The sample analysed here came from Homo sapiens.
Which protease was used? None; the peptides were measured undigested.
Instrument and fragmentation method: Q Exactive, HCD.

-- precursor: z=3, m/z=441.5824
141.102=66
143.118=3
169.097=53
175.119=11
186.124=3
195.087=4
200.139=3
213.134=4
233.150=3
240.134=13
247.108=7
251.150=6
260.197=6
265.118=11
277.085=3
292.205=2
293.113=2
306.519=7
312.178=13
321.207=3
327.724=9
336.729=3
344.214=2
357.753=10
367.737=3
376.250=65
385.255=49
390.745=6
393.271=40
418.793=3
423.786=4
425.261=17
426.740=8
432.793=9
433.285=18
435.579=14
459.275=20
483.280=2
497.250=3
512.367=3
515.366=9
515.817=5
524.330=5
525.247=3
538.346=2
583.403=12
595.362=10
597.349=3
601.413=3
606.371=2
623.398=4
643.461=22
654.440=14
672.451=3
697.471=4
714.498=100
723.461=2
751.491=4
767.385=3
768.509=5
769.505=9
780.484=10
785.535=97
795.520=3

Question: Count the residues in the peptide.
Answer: Number of residues: 11.

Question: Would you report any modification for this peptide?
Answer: No reportable modification.

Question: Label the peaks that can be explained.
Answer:
m/z 175.119: y1
m/z 312.178: y2
m/z 425.261: y3
m/z 213.134: y3^2
m/z 538.346: y4
m/z 595.362: y5
m/z 723.461: y6
m/z 780.484: y7
m/z 390.745: y7^2
m/z 459.275: y8^2
m/z 306.519: y8^3
m/z 515.817: y9^2
m/z 344.214: y9^3
m/z 597.349: y10^2
m/z 293.113: b2
m/z 525.247: b4-18
m/z 767.385: b7-18
m/z 265.118: a2
m/z 435.579: precursor-18^3

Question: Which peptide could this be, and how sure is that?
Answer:
1) EYLHGKGIIHR - secure, 99%
Further peaks fit a co-eluting peptide: PAAKRVKL, charge 2, m/z 441.80; its peaks: b2 169.097, b3 240.134, y2 260.197, y4 515.366, b5 524.330, b6 623.398, y5 643.461, y6 714.498, b7 751.491, y7 785.535